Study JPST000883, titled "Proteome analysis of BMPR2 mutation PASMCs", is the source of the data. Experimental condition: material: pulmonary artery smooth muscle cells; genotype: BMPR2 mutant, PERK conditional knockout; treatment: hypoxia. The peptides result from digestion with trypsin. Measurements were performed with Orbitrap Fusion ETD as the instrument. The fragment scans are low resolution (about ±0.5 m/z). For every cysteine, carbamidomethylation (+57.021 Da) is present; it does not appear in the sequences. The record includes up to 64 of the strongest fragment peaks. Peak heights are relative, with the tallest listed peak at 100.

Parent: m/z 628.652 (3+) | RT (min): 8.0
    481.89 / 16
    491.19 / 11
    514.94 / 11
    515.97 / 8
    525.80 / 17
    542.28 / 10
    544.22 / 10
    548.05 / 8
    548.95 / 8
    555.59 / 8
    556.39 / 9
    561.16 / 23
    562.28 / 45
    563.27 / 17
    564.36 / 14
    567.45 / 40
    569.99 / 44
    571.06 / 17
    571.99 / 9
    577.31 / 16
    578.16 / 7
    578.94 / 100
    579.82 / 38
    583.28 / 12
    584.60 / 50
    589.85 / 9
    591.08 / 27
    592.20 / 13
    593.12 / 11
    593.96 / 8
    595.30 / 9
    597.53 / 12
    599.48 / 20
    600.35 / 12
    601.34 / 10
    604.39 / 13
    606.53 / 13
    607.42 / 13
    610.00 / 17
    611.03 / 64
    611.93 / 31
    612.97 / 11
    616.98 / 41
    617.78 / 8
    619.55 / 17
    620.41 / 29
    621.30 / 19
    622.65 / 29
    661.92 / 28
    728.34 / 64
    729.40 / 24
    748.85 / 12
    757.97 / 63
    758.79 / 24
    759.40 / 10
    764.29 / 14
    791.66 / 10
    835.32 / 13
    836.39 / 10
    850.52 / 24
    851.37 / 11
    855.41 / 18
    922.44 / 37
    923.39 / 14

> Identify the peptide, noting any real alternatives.
LAGKGTAEPHSASDAGMKR
P(correct): 0.99

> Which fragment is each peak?
491.19 [y4], 562.28 [y5], 764.29 [y7], 835.32 [y8], 922.44 [y9], 578.94 [y11 2+], 757.97 [y15 2+], 850.52 [y17 2+], 567.45 [y17 3+], 599.48 [b7], 728.34 [b8], 481.89 [b10 2+], 604.39 [b13 2+], 661.92 [b14 2+], 855.41 [b18 2+], 563.27 [y5 13C], 923.39 [y9 13C]

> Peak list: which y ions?
y4, y5, y7, y8, y9, y11, y15 and y17.

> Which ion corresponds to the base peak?
The peak at m/z 578.94 comes from y11 2+, that is, the last 11 residues (PHSASDAGMKR), charge 2+.

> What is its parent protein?
Lysophosphatidylserine lipase ABHD12 (Abhd12, Q99LR1), residues 42 to 60.